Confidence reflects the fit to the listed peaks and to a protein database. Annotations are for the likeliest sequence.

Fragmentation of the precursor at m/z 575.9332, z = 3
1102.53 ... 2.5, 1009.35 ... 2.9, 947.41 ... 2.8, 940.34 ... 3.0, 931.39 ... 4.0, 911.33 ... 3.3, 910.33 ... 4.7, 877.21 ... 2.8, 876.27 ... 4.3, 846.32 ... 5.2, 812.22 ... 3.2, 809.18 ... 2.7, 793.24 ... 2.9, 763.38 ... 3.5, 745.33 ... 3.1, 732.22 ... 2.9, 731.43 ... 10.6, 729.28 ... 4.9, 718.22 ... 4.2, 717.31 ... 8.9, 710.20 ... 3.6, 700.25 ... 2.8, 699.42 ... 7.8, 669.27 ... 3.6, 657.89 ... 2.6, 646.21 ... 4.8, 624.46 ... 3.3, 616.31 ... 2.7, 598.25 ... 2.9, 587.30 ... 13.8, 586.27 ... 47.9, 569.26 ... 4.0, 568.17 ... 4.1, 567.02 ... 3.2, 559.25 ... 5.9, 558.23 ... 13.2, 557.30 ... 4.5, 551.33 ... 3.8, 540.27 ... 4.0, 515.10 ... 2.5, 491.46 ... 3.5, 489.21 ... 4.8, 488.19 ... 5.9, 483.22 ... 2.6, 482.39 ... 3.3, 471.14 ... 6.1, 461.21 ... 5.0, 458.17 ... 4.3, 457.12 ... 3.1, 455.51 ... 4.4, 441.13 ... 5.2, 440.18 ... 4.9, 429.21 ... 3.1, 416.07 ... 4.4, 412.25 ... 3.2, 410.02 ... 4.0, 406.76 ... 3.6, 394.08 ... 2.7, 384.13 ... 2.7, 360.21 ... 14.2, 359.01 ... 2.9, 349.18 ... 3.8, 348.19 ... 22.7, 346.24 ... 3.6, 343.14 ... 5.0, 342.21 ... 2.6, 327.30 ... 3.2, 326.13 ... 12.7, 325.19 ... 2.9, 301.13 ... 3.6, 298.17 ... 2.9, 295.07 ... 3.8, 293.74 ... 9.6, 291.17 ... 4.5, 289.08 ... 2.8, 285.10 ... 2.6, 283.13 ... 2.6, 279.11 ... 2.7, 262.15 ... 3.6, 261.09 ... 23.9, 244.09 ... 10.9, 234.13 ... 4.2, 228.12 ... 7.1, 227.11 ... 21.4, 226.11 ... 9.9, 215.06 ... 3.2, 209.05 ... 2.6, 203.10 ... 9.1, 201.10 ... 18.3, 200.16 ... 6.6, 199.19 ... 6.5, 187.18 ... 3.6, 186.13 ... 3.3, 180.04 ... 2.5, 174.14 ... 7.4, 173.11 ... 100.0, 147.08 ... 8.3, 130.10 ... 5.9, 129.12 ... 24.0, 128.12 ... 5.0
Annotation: 147.08 -> y1, 261.09 -> y2, 360.21 -> y3, 586.27 -> y5, 293.74 -> y5^2, 717.31 -> y6, 931.39 -> y8, 616.31 -> y11^2, 201.10 -> b2, 348.19 -> b3, 910.33 -> b8, 1009.35 -> b9, 129.12 -> y1-18, 244.09 -> y2-17, 342.21 -> y3-18, 173.11 -> a2, 587.30 -> y5 isotope, 718.22 -> y6 isotope, 911.33 -> b8 isotope
Peptide call: SIM[+15.9949]M[+15.9949]DGKDVMPEVNK
Match confidence: very high
Modified residues: oxidation on M3 and oxidation on M4; Chemical formula: C70H120N18O26S3; Theoretical neutral mass: 1724.7783 Da; Precursor mass error: -0.3 ppm; Matched intensity: 47%; Cleavages seen: 10 of 14; Source protein: Glucose-6-phosphate isomerase (Gpi, Q6P6V0); Position in protein: 110-124; Species: Rattus norvegicus; Neutral mass: 1724.778 Da; Stretches of unproven order: S1-I2, D5-K7, P11-E12

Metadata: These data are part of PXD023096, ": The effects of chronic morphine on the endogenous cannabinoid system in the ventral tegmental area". Species sampled: Rattus norvegicus. Recorded for this sample: strain: Sprague Dawley; material: ventral tegmental area tissue; extract: RIPA lysate, SDS-PAGE in-gel trypsin digest. For these measurements the instrument was Orbitrap Fusion Lumos. Fragment masses are of low resolution, good to about 0.5 m/z.